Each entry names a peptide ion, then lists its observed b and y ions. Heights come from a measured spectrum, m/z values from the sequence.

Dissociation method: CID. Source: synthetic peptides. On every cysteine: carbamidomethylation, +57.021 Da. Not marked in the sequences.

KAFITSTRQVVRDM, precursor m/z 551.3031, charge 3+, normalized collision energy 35
BEGIN PEAKS
* 174.108 (1) "b3(2+)"
* 200.139 (1) "b2"
* 211.097 (1) "y3(2+)"
* 265.085 (1) "y2"
* 281.173 (1) "b5(2+)"
* 310.165 (1) "y5(2+)"
* 347.208 (1) "b3"
* 374.195 (1) "y6(2+)"
* 375.213 (1) "b7(2+)"
* 421.186 (1) "y3"
* 452.245 (1) "y7(2+)"
* 453.264 (2) "b8(2+)"
* 460.292 (3) "b4"
* 517.293 (1) "b9(2+)"
* 520.255 (3) "y4"
* 546.285 (1) "y9(2+)"
* 561.340 (1) "b5"
* 596.809 (18) "y10(2+)"
* 616.362 (1) "b11(2+)"
* 619.323 (1) "y5"
* 648.372 (1) "b6"
* 653.351 (19) "y11(2+)"
* 694.412 (1) "b12(2+)"
* 726.885 (100) "y12(2+)"
* 747.382 (2) "y6"
* 749.419 (1) "b7"
* 762.404 (87) "y13(2+)"
* 903.483 (1) "y7"
* 905.520 (1) "b8"
* 1004.531 (1) "y8"
* 1033.579 (1) "b9"
* 1091.563 (1) "y9"
* 1132.647 (1) "b10"
* 1192.610 (1) "y10"
* 1231.716 (1) "b11"
END PEAKS

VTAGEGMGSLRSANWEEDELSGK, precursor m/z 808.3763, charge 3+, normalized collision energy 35
BEGIN PEAKS
* 267.150 (1) "y5(2+)"
* 272.160 (1) "b3"
* 291.166 (1) "y3"
* 329.182 (1) "b4"
* 389.185 (1) "y7(2+)"
* 404.250 (1) "y4"
* 453.706 (1) "y8(2+)"
* 458.225 (4) "b5"
* 515.246 (2) "b6"
* 530.266 (3) "b11(2+)"
* 533.293 (4) "y5"
* 546.746 (1) "y9(2+)"
* 603.767 (2) "y10(2+)"
* 609.301 (3) "b13(2+)"
* 639.286 (1) "y11(2+)"
* 646.286 (4) "b7"
* 648.320 (4) "y6"
* 666.322 (5) "b14(2+)"
* 682.802 (1) "y12(2+)"
* 703.308 (2) "b8"
* 759.362 (6) "b15(2+)"
* 760.852 (7) "y13(2+)"
* 777.362 (8) "y7"
* 790.340 (9) "b9"
* 817.394 (5) "y14(2+)"
* 823.883 (1) "b16(2+)"
* 860.910 (11) "y15(2+)"
* 888.404 (2) "b17(2+)"
* 889.421 (51) "y16(2+)"
* 903.424 (1) "b10"
* 906.405 (10) "y8"
* 945.918 (1) "b18(2+)"
* 954.941 (17) "y17(2+)"
* 983.452 (75) "y18(2+)"
* 1010.439 (3) "b19(2+)"
* 1047.974 (14) "y19(2+)"
* 1059.525 (2) "b11"
* 1066.981 (3) "b20(2+)"
* 1076.484 (48) "y20(2+)"
* 1092.484 (6) "y9"
* 1110.497 (2) "b21(2+)"
* 1112.003 (100) "y21(2+)"
* 1139.008 (1) "b22(2+)"
* 1146.557 (1) "b12"
* 1162.527 (13) "y22(2+)"
* 1206.527 (6) "y10"
* 1217.594 (2) "b13"
* 1277.564 (1) "y11"
* 1331.637 (1) "b14"
* 1364.596 (2) "y12"
* 1908.876 (1) "y17"
END PEAKS

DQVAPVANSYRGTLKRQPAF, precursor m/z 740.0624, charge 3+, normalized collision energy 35
BEGIN PEAKS
* 237.123 (1) "y2"
* 244.093 (8) "b2"
* 334.176 (1) "y3"
* 343.161 (8) "b3"
* 373.719 (1) "y6(2+)"
* 414.198 (4) "b4"
* 430.261 (1) "y7(2+)"
* 462.235 (1) "y4"
* 509.296 (1) "y9(2+)"
* 511.251 (1) "b5"
* 587.346 (1) "y10(2+)"
* 601.302 (1) "b11(2+)"
* 610.320 (1) "b6"
* 618.336 (1) "y5"
* 629.812 (1) "b12(2+)"
* 668.878 (1) "y11(2+)"
* 680.336 (1) "b13(2+)"
* 681.357 (1) "b7"
* 712.394 (1) "y12(2+)"
* 746.431 (1) "y6"
* 769.415 (2) "y13(2+)"
* 795.400 (1) "b8"
* 800.926 (1) "b15(2+)"
* 804.934 (4) "y14(2+)"
* 854.468 (2) "y15(2+)"
* 859.515 (1) "y7"
* 882.432 (1) "b9"
* 902.995 (100) "y16(2+)"
* 938.513 (59) "y17(2+)"
* 943.006 (1) "b17(2+)"
* 988.047 (42) "y18(2+)"
* 991.532 (1) "b18(2+)"
* 1017.584 (1) "y9"
* 1027.051 (1) "b19(2+)"
* 1045.495 (1) "b10"
* 1173.685 (1) "y10"
* 1201.596 (1) "b11"
* 1258.617 (1) "b12"
* 1359.665 (1) "b13"
* 1472.749 (1) "b14"
END PEAKS

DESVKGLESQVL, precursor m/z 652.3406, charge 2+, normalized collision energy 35
BEGIN PEAKS
* 231.170 (5) "y2"
* 245.077 (3) "b2"
* 332.109 (1) "b3"
* 359.229 (1) "y3"
* 365.193 (1) "b7(2+)"
* 429.714 (2) "b8(2+)"
* 431.177 (5) "b4"
* 437.256 (1) "y8(2+)"
* 446.261 (8) "y4"
* 473.230 (1) "b9(2+)"
* 530.306 (6) "y10(2+)"
* 537.259 (37) "b10(2+)"
* 559.272 (9) "b5"
* 575.304 (7) "y5"
* 586.793 (100) "b11(2+)"
* 594.827 (3) "y11(2+)"
* 616.294 (2) "b6"
* 688.388 (1) "y6"
* 729.378 (14) "b7"
* 745.409 (8) "y7"
* 858.420 (24) "b8"
* 873.504 (8) "y8"
* 945.452 (5) "b9"
* 972.572 (2) "y9"
* 1059.604 (5) "y10"
* 1073.511 (34) "b10"
* 1172.579 (3) "b11"
* 1188.647 (1) "y11"
END PEAKS

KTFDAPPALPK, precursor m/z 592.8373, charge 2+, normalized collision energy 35
BEGIN PEAKS
* 230.150 (8) "b2"
* 244.166 (47) "y2"
* 263.173 (1) "y5(2+)"
* 282.145 (1) "b5(2+)"
* 357.250 (5) "y3"
* 377.218 (3) "b3"
* 379.198 (4) "b7(2+)"
* 414.716 (1) "b8(2+)"
* 428.287 (2) "y4"
* 471.258 (1) "b9(2+)"
* 478.266 (1) "y9(2+)"
* 492.245 (55) "b4"
* 519.785 (4) "b10(2+)"
* 525.340 (6) "y5"
* 528.790 (3) "y10(2+)"
* 563.282 (24) "b5"
* 622.392 (77) "y6"
* 660.335 (3) "b6"
* 693.429 (82) "y7"
* 757.388 (1) "b7"
* 808.456 (29) "y8"
* 828.425 (11) "b8"
* 941.509 (100) "b9"
* 955.525 (53) "y9"
* 1038.562 (13) "b10"
* 1056.572 (71) "y10"
END PEAKS

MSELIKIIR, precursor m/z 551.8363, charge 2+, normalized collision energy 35
BEGIN PEAKS
* 175.119 (7) "y1"
* 219.080 (7) "b2"
* 265.195 (1) "y4(2+)"
* 288.203 (14) "y2"
* 321.737 (1) "y5(2+)"
* 348.122 (22) "b3"
* 351.696 (1) "b6(2+)"
* 378.279 (10) "y6(2+)"
* 401.287 (36) "y3"
* 408.238 (1) "b7(2+)"
* 442.800 (47) "y7(2+)"
* 461.206 (26) "b4"
* 486.316 (63) "y8(2+)"
* 529.382 (100) "y4"
* 574.291 (10) "b5"
* 642.466 (71) "y5"
* 702.385 (2) "b6"
* 755.550 (43) "y6"
* 815.470 (10) "b7"
* 884.593 (23) "y7"
* 928.554 (10) "b8"
* 971.625 (20) "y8"
END PEAKS